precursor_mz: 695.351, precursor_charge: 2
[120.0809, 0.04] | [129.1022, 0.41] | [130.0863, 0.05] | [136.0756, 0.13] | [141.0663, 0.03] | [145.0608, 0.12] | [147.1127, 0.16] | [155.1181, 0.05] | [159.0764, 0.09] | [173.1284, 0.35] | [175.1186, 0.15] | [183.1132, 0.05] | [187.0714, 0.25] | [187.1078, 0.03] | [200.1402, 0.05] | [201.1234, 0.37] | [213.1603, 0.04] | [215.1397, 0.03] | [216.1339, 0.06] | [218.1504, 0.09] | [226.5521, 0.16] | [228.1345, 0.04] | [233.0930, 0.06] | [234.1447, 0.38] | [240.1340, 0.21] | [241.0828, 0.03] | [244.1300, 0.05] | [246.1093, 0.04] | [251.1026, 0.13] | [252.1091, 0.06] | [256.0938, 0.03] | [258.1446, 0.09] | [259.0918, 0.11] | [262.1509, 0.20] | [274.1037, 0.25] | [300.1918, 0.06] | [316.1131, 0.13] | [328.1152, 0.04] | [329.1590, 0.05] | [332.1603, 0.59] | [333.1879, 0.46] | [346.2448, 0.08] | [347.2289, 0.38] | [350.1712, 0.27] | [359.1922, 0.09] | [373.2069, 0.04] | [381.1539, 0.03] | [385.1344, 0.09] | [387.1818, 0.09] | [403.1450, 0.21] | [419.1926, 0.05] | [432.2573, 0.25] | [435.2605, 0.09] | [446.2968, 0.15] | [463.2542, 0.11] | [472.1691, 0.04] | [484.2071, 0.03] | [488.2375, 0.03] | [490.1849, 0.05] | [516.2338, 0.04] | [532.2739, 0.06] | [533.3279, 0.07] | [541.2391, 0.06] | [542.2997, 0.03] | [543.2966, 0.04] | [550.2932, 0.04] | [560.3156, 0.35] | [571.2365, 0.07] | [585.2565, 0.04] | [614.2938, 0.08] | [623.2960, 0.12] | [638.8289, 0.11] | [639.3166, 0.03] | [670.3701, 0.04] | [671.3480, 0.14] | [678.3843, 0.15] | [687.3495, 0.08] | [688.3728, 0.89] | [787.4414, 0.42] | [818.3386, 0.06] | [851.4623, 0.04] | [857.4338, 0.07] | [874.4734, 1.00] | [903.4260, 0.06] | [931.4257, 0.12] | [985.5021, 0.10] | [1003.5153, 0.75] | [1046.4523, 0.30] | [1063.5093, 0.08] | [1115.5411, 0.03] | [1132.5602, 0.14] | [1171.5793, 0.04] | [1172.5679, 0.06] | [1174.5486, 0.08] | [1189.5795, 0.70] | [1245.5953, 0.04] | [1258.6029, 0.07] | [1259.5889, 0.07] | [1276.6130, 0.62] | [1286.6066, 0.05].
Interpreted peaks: 175.1186 is y1; 262.1509 is y2; 333.1879 is y3; 432.2573 is y4; 560.3156 is y5; 688.3728 is y6; 787.4414 is y7; 874.4734 is y8; 1003.5153 is y9; 1132.5602 is y10; 1189.5795 is y11; 1276.6130 is y12; 201.1234 is b2; 258.1446 is b3; 516.2338 is b5; 542.2997 is y5-H2O; 671.3480 is y6-NH3; 985.5021 is y9-H2O; 1115.5411 is y10-NH3; 1171.5793 is y11-H2O; 1258.6029 is y12-H2O; 1259.5889 is y12-NH3; 183.1132 is b2-H2O; 240.1340 is b3-H2O; 585.2565 is b6-H2O; 173.1284 is a2; 488.2375 is a5; 141.0663 is int(AS-H2O); 145.0608 is int(SG); 159.0764 is int(AS); 187.0714 is int(GE); 187.1078 is int(SV); 200.1402 is int(VQ-CO); 228.1345 is int(VQ); 241.0828 is int(EE-H2O); 256.0938 is int(SGE-H2O); 259.0918 is int(EE); 274.1037 is int(SGE); 316.1131 is int(GEE); 403.1450 is int(SGEE)
Best hit: ISGEESVQQVASR
Estimated probability: 0.99
Close rivals: none in contention
Calculated monoisotopic mass: 1388.6896 Da
Explained intensity: 59%
Observed mass: 1388.687 Da
Specificity: one end was not made by the enzyme

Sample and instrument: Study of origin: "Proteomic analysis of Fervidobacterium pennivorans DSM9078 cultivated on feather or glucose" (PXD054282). Organism(s): Fervidobacterium pennivorans DSM 9078. Sample conditions: strain: DSM 9078; genome: CP003260. Enzyme: trypsin. Analysis was carried out on Orbitrap Exploris 480.